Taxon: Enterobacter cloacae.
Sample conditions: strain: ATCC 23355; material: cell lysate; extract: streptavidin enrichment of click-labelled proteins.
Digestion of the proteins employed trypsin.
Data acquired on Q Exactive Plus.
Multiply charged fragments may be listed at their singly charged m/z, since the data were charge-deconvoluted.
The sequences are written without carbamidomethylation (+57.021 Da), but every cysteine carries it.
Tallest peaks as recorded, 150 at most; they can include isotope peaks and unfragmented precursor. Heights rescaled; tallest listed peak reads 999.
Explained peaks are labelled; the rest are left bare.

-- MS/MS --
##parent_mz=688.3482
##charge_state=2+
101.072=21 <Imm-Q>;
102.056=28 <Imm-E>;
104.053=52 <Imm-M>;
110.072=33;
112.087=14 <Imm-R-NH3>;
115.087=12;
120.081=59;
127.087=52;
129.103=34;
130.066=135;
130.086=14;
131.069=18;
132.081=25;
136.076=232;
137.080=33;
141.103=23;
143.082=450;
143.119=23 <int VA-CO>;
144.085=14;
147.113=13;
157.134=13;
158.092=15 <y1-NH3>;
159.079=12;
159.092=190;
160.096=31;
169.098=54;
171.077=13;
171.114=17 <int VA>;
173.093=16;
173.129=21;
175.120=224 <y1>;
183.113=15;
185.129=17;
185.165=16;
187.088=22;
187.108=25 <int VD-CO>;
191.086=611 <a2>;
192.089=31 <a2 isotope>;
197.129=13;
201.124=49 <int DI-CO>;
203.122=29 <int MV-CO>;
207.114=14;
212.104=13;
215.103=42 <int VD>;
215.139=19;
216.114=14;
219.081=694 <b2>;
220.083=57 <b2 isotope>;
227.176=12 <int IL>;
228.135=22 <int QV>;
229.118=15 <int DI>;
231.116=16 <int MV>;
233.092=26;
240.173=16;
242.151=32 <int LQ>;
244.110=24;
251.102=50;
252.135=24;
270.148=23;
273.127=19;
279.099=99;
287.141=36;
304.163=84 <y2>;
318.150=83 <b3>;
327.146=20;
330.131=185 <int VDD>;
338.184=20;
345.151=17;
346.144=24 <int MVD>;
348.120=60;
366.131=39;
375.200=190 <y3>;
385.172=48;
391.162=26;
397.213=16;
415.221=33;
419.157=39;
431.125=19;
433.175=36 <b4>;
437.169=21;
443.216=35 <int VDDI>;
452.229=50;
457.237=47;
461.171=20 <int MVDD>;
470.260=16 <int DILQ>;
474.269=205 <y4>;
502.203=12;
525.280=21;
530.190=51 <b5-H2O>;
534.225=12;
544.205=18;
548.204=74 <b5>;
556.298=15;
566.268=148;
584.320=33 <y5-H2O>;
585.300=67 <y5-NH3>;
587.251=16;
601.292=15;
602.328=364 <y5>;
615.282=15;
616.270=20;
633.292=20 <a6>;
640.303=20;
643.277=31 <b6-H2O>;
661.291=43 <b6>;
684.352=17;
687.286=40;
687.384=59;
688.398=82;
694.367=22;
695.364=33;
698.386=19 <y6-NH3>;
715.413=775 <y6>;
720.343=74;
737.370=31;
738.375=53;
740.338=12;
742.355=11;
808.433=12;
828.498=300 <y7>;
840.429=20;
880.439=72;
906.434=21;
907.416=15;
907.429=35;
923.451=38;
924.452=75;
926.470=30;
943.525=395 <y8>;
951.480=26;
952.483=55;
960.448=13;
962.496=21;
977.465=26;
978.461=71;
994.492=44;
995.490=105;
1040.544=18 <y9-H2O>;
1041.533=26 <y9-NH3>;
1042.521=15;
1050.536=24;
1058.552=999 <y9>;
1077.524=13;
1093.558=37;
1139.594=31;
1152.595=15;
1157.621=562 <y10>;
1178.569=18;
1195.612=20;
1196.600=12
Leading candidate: SMVDDILQVAER - almost certain
Modified residues: none
Calculated mass: 1374.6813 Da
Mass error: +0.4 ppm
Measured neutral mass: 1374.682 Da
Order not shown by the fragments: S1-M2